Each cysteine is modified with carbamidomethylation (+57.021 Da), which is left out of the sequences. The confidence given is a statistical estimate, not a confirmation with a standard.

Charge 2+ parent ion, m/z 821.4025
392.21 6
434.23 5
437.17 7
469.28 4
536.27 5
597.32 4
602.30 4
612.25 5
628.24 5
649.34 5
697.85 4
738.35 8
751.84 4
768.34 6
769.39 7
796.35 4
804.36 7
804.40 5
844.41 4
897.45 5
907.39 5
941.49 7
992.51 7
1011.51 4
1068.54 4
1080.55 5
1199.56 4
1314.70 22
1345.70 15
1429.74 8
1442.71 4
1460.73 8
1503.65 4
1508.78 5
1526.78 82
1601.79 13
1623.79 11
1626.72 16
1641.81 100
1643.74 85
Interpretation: DPN[Deamidated]HFRPAGLPEKY (secure)
Formula: C75H108N20O22
Theoretical neutral mass: 1640.7947 Da
Matched intensity: 50%
Cleavages seen: 9 of 13
Measured neutral mass: 1640.790 Da
Order not shown by the fragments: H4-F5, P7-G9, E12-K13
Fragment matches: 536.27 y4+ | 602.30 b11++ | 612.25 b5+ | 649.34 y5+ | 768.34 b6+ | 1314.70 y11+ | 1429.74 y12+ | 1442.71 b13-H2O+ | 1460.73 b13+ | 1508.78 y13-H2O+ | 1526.78 y13+ | 1641.81 p+

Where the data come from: This one is from Homo sapiens. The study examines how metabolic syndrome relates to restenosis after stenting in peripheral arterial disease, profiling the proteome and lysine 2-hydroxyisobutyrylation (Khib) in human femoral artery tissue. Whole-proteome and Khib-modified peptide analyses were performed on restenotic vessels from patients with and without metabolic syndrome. Cleaved with trypsin. Acquired on timsTOF Pro. These are deconvoluted peaks, so an ion of higher charge, the precursor included, can appear at its 1+ m/z.